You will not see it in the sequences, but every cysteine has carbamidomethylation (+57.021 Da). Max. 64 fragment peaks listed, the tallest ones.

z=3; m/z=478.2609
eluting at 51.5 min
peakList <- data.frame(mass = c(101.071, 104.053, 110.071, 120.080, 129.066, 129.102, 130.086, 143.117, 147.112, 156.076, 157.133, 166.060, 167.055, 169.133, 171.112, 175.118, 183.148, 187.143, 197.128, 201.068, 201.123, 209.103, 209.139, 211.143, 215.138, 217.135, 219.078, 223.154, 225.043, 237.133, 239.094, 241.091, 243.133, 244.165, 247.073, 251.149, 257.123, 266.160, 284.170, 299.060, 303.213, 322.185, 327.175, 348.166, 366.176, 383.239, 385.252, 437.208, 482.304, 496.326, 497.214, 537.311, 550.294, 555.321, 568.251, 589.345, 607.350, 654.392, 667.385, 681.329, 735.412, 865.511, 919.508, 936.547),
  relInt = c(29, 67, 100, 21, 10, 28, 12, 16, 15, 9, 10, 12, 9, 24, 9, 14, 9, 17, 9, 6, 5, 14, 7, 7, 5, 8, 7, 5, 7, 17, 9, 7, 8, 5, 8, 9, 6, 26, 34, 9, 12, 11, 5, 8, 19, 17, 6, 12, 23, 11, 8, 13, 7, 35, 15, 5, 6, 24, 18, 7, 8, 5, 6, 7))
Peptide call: MDIHALQQIVHK
Conf.: high
Molecular formula: C63H105N19O17S | Precursor mass error: -3.3 ppm | Explained intensity: 51% | Backbone bonds with an ion: 9 of 11 | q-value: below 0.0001 | Order taken from the database: M1-D2
Annotation: 101.071 [immonium Q]; 104.053 [immonium M]; 110.071 [immonium H]; 129.102 [y1-H2O]; 130.086 [y1-NH3]; 147.112 [y1]; 219.078 [a2]; 247.073 [b2]; 266.160 [y2-H2O]; 284.170 [y2]; 322.185 [int IHA]; 366.176 [int DIH]; 383.239 [y3]; 437.208 [int DIHA]; 496.326 [y4]; 497.214 [b4]; 537.311 [y9++]; 568.251 [b5]; 607.350 [y5-NH3]; 681.329 [b6]; 735.412 [y6-NH3]; 865.511 [y7]; 936.547 [y8]

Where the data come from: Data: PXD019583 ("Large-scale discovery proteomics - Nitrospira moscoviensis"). The biological material was derived from Nitrospira moscoviensis. The sample: run type: fraction series; strain: M-1; genome: NZ_CP011801.1; material: cells; medium: NOB mineral salts medium with nitrite; setting: membrane bioreactor, steady state; extract: soluble protein fraction, high pH reversed-phase fractionated; fraction: high pH fraction 6. Cleaved with trypsin. Which instrument? Q Exactive.